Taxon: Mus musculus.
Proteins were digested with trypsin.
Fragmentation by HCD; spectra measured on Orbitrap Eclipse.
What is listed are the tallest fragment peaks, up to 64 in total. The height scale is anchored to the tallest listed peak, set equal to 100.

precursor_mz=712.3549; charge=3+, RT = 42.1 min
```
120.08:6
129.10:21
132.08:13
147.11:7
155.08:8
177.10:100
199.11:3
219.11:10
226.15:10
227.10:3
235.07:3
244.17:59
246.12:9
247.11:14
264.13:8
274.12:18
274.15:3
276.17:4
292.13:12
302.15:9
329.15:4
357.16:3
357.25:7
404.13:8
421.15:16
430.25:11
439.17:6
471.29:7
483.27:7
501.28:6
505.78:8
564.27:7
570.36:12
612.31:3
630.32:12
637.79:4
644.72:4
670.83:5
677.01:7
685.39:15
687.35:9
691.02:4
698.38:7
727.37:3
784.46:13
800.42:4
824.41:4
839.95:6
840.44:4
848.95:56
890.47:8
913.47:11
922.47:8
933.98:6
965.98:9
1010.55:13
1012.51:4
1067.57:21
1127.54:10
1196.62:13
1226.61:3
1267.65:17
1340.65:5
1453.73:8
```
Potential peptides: {"(+57.02)-FSM(+15.99)PGFKAEGPEVDVNLPK": "probable, 85%"}
Modifications: carbamidomethylation on the N-terminus and oxidation on M3; Theoretical neutral mass: 2134.0405 Da; Bonds covered: 16 of 18; Protein's organism: Mus musculus; Neutral mass: 2134.043 Da
Peak assignments: 120.08 [Imm-F], 129.10 [y(1)-H2O], 147.11 [y(1)], 155.08 [internal-PG], 177.10 [a(1)], 199.11 [internal-PE-CO], 226.15 [y(2)-H2O], 227.10 [internal-PE], 235.07 [internal-SM(+15.99)], 244.17 [y(2)], 264.13 [a(2)], 274.12 [b(2)-H2O], 276.17 [internal-FK], 292.13 [b(2)], 302.15 [internal-PGF], 329.15 [internal-DVN], 357.25 [y(3)], 421.15 [b(3)-H2O], 430.25 [internal-PGFK], 439.17 [b(3)], 471.29 [y(4)], 501.28 [internal-PGFKA], 505.78 [y(9)^2], 570.36 [y(5)], 630.32 [internal-PGFKAE], 685.39 [y(6)], 691.02 [precursor-CH4SO^3], 698.38 [y(13)^2], 784.46 [y(7)], 800.42 [y(15)^2], 839.95 [y(16)-H2O^2], 840.44 [y(16)-NH3^2], 848.95 [y(16)^2], 890.47 [y(17)-CH4SO^2], 922.47 [y(17)^2], 933.98 [y(18)-CH4SO^2], 965.98 [y(18)^2], 1010.55 [y(9)], 1067.57 [y(10)], 1196.62 [y(11)], 1267.65 [y(12)]